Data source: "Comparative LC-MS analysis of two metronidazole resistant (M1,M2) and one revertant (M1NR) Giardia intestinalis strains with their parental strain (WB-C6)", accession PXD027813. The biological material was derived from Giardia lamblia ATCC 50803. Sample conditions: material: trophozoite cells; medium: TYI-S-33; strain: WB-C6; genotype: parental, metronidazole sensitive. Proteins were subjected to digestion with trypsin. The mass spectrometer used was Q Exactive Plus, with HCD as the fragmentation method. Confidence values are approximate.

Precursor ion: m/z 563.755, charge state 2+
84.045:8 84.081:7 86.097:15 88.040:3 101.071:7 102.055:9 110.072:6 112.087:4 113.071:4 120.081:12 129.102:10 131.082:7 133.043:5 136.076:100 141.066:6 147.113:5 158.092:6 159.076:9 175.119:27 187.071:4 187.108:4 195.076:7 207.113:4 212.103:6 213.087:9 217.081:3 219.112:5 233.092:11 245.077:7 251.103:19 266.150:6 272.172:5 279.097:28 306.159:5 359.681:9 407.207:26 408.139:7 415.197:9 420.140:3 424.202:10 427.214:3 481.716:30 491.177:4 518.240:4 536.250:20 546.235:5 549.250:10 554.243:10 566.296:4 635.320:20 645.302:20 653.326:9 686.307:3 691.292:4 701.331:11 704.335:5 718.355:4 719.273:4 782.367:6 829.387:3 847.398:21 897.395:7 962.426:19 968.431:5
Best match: GTADESYVER
How sure: 0.99
Modified residues: none
Formula: C46H71N13O20
Calculated monoisotopic mass: 1125.4938 Da
Intensity explained: 35%
Backbone bonds with an ion: 6 of 9
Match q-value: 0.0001
Organism: Giardia intestinalis
Neutral mass: 1125.495 Da
Stretches of unproven order: G1-T2, Y7-E9
What each peak is: {"immonium E-H2O": 84.05, "immonium D": 88.04, "immonium E": 102.06, "immonium R-NH3": 112.09, "a2": 131.08, "immonium Y": 136.08, "b2-H2O": 141.07, "y1-NH3": 158.09, "b2": 159.08, "y1": 175.12, "b3-H2O": 212.10, "y4": 566.30, "y5-H2O": 635.32, "y5": 653.33, "y6": 782.37, "y7": 897.40, "y8": 968.43}